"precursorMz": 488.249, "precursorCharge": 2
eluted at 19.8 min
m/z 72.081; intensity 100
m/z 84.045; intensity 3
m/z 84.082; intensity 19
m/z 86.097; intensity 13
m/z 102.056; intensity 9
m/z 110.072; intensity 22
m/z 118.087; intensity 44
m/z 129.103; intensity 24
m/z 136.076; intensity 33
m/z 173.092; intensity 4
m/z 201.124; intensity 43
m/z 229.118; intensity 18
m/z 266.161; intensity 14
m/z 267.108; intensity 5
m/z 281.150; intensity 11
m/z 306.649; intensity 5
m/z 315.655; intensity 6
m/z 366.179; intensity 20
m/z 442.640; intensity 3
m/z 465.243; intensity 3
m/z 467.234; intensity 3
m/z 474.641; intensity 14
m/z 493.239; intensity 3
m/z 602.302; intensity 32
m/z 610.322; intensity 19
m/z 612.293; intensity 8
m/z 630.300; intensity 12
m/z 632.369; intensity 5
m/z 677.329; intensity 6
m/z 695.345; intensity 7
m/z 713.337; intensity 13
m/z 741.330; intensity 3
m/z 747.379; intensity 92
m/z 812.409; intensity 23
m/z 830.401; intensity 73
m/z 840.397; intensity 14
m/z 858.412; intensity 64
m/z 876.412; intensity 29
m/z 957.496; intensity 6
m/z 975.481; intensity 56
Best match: VEHKGGSYV
Reliability: 0.99
Modifications: none
Monoisotopic mass: 974.4821 Da
Intensity explained: 65%
Bonds covered: 5 of 8
Source protein: Ubiquitin carboxyl-terminal hydrolase 48 (USP48, Q86UV5)
Location: 327-335
Species: Homo sapiens
Assigned peaks:
  72.081 immonium V
  747.379 y7
  858.412 b8
  118.087 y1
  201.124 a2
  136.076 immonium Y
  876.412 y8
  110.072 immonium H
  366.179 b3
  84.082 immonium K-NH3
  610.322 y6
  229.118 b2
  266.161 int(HK)
  840.397 b8-H2O
  281.150 y2
  102.056 immonium E
  695.345 b7
  677.329 b7-H2O
  267.108 int(EH)
  84.045 immonium E-H2O

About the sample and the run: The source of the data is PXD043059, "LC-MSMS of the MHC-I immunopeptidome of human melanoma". The biological source of the sample is Homo sapiens. Protease treatment was omitted before the peptides were measured. Source instrument: orbitrap.